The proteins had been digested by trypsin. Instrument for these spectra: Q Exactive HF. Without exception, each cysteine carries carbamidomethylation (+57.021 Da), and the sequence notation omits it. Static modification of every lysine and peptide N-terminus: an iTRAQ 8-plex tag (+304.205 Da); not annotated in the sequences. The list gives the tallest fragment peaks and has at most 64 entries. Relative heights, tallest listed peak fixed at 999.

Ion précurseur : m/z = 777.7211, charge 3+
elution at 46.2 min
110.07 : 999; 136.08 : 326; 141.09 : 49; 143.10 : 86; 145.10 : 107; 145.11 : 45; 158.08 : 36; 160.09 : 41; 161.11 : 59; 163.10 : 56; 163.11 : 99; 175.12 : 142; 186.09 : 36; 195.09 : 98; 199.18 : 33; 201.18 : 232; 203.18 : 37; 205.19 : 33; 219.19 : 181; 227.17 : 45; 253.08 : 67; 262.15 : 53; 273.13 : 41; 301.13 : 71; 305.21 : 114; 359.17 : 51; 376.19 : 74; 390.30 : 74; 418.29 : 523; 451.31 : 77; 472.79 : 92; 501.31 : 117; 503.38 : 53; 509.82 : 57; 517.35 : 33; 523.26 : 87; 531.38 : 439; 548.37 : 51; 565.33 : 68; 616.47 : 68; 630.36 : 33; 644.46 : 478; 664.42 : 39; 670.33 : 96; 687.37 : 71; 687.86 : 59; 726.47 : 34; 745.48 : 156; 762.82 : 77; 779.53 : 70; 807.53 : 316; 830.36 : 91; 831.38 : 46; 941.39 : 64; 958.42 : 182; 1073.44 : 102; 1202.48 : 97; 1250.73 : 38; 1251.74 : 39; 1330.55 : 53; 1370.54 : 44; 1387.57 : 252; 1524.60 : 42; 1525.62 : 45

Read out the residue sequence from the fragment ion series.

The precursor appears at m/z 777.7211 with charge 3+; its neutral mass is 2330.141 Da.

y series (read from the C-terminus; start 19.018, water plus a proton):
y1 175.12: +156.10 = R
y2 262.15: +87.03 = S
y3 376.19: +114.04 = N
y4 523.26: +147.07 = F
y5 670.33: +147.07 = F
y6 830.36: +160.03 = C(+57.02)
y7 958.42: +128.06 = Q
y8 1073.44: +115.02 = D
y9 1202.48: +129.04 = E
y10 1330.55: +128.07 = Q
y11 1387.57: +57.02 = G
From the final y ion to the full peptide (MH+): 943.58 = an unresolved gap

b ladder, starting at 1.007 for a proton, read from the N-terminus:
b1 418.29: +417.28 = L/I with the terminal +304.21
b2 531.38: +113.09 = L/I
b3 644.46: +113.08 = L/I
b4 807.53: +163.07 = Y

Across the two ladders, b 807.53 to the complement of y 1387.57: 137.06 = H

So the match is LLLYHGQEDQCFFNSR, and its mass works out to 2330.142 Da. The mass differences alone cannot distinguish L from I.

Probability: 0.99
Annotation: 110.07 (imm H), 136.08 (imm Y), 175.12 (y1+), 186.09 (int. GQ), 195.09 (int. HG), 199.18 (int. LL-CO), 227.17 (int. LL), 262.15 (y2+), 273.13 (int. YH-CO), 301.13 (int. YH), 305.21 (cleaved tag), 359.17 (y3-NH3+), 376.19 (y3+), 390.30 (a1+), 418.29 (b1+), 472.79 (b5++), 501.31 (b6++), 503.38 (a2+), 523.26 (y4+), 531.38 (b2+), 565.33 (b7++), 616.47 (a3+), 644.46 (b3+), 670.33 (y5+), 687.37 (b9++), 762.82 (y12++), 779.53 (a4+), 807.53 (b4+), 830.36 (y6+), 941.39 (y7-NH3+), 958.42 (y7+), 1073.44 (y8+), 1202.48 (y9+), 1330.55 (y10+), 1370.54 (y11-NH3+), 1387.57 (y11+)